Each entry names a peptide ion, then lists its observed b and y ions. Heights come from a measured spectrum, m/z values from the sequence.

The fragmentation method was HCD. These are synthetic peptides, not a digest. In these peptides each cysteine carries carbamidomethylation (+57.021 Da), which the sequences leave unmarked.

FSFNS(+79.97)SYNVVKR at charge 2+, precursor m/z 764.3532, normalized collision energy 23
175.119 : 36 <y1>, 235.108 : 13 <b2>, 303.214 : 34 <y2>, 402.282 : 50 <y3>, 496.219 : 15 <b4>, 501.351 : 20 <y4>
573.769 : 18 <y9++>, 615.394 : 20 <y5>, 647.303 : 100 <y10++>, 690.819 : 61 <y11++>, 778.457 : 22 <y6>, 865.489 : 45 <y7>
1032.487 : 21 <y8>, 1126.424 : 30 <b9>

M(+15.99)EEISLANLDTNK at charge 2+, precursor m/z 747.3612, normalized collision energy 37
147.113 : 9 <y1>, 261.156 : 20 <y2>, 277.085 : 78 <b2>, 362.203 : 35 <y3>, 406.128 : 100 <b3>, 477.230 : 31 <y4>
519.212 : 5 <b4>, 590.314 : 17 <y5>, 606.244 : 2 <b5>, 704.357 : 21 <y6>, 775.394 : 30 <y7>, 888.479 : 11 <y8>
975.511 : 37 <y9>, 1088.595 : 12 <y10>, 1217.637 : 5 <y11>, 1346.680 : 1 <y12>

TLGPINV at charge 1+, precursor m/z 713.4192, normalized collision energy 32
215.139 : 10 <b2>, 232.129 : 70 <y2>, 272.160 : 31 <b3>, 345.213 : 10 <y3>, 369.213 : 16 <b4>, 442.266 : 86 <y4>
482.297 : 22 <b5>, 499.287 : 100 <y5>, 596.340 : 16 <b6>, 612.372 : 7 <y6>

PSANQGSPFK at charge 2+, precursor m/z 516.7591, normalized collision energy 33
147.113 : 38 <y1>, 185.092 : 30 <b2>, 256.129 : 8 <b3>, 294.181 : 15 <y2>, 370.172 : 9 <b4>, 391.234 : 69 <y3>
478.266 : 13 <y4>, 498.231 : 5 <b5>, 535.287 : 28 <y5>, 642.284 : 9 <b7>, 663.346 : 13 <y6>, 777.389 : 24 <y7>
848.426 : 48 <y8>, 886.405 : 4 <b9>, 935.458 : 100 <y9>

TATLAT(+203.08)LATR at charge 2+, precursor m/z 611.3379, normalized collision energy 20
173.092 : 100 <b2>, 175.119 : 6 <y1>, 274.140 : 70 <b3>, 276.167 : 30 <y2>, 347.204 : 54 <y3>, 387.224 : 45 <b4>
458.261 : 57 <b5>, 460.288 : 40 <y4>, 525.295 : 26 <y8++>, 764.415 : 64 <y5>, 835.452 : 96 <y6>, 948.536 : 51 <y7>
1049.584 : 59 <y8>

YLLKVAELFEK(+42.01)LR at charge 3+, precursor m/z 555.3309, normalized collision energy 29
175.119 : 9 <y1>, 229.658 : 2 <y3++>, 277.155 : 16 <b2>, 288.203 : 12 <y2>, 294.179 : 2 <y4++>, 367.713 : 30 <y5++>
390.239 : 1 <b3>, 409.245 : 5 <b7++>, 424.255 : 5 <y6++>, 458.309 : 43 <y3>, 465.787 : 2 <b8++>, 518.334 : 2 <b4>
587.351 : 100 <y4>, 617.402 : 2 <b5>, 637.877 : 14 <y10++>, 688.439 : 8 <b6>, 694.419 : 40 <y11++>, 734.420 : 87 <y5>
750.961 : 9 <y12++>, 817.482 : 55 <b7>, 847.504 : 14 <y6>, 930.566 : 43 <b8>, 976.546 : 7 <y7>, 1047.583 : 10 <y8>
1077.634 : 5 <b9>, 1146.652 : 11 <y9>

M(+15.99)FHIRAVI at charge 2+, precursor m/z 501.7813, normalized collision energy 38
132.102 : 26 <y1>, 231.170 : 4 <y2>, 295.111 : 5 <b2>, 351.181 : 38 <b5++>, 354.729 : 54 <y6++>, 386.700 : 21 <b6++>
428.264 : 9 <y7++>, 432.170 : 14 <b3>, 436.234 : 3 <b7++>, 458.309 : 45 <y4>, 571.393 : 79 <y5>, 701.355 : 3 <b5>
708.452 : 100 <y6>, 772.392 : 6 <b6>, 855.520 : 19 <y7>, 871.461 : 3 <b7>

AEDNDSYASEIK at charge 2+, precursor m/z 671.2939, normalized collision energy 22
147.113 : 32 <y1>, 201.087 : 100 <b2>, 260.197 : 41 <y2>, 316.114 : 32 <b3>, 389.239 : 22 <y3>, 430.157 : 11 <b4>
476.271 : 49 <y4>, 545.184 : 26 <b5>, 547.309 : 56 <y5>, 571.254 : 17 <y10++>, 632.216 : 8 <b6>, 635.775 : 11 <y11++>
710.372 : 43 <y6>, 795.279 : 9 <b7>, 797.404 : 62 <y7>, 866.316 : 9 <b8>, 912.431 : 32 <y8>, 953.348 : 3 <b9>
1026.474 : 24 <y9>, 1082.391 : 8 <b10>, 1141.501 : 89 <y10>, 1195.475 : 8 <b11>, 1270.543 : 1 <y11>

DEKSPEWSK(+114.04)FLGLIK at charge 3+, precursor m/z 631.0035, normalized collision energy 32
147.113 : 57 <y1>, 187.090 : 6 <b3++>, 245.077 : 19 <b2>, 260.197 : 31 <y2>, 373.172 : 13 <b3>, 373.281 : 7 <y3>
430.302 : 53 <y4>, 460.204 : 40 <b4>, 466.800 : 19 <y7++>, 510.316 : 31 <y8++>, 543.386 : 45 <y5>, 557.257 : 6 <b5>
603.356 : 19 <y9++>, 686.299 : 58 <b6>, 690.455 : 100 <y6>, 716.403 : 29 <y11++>, 759.919 : 27 <y12++>, 816.407 : 5 <b13++>
823.967 : 30 <y13++>, 872.378 : 24 <b7>, 872.949 : 5 <b14++>, 932.593 : 36 <y7>, 959.411 : 12 <b8>, 1019.625 : 42 <y8>
1205.704 : 14 <y9>

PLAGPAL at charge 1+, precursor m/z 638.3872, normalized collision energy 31
211.144 : 56 <b2>, 282.181 : 71 <b3>, 300.192 : 100 <y3>, 339.203 : 53 <b4>, 357.213 : 71 <y4>, 428.250 : 50 <y5>
436.255 : 20 <b5>, 507.293 : 40 <b6>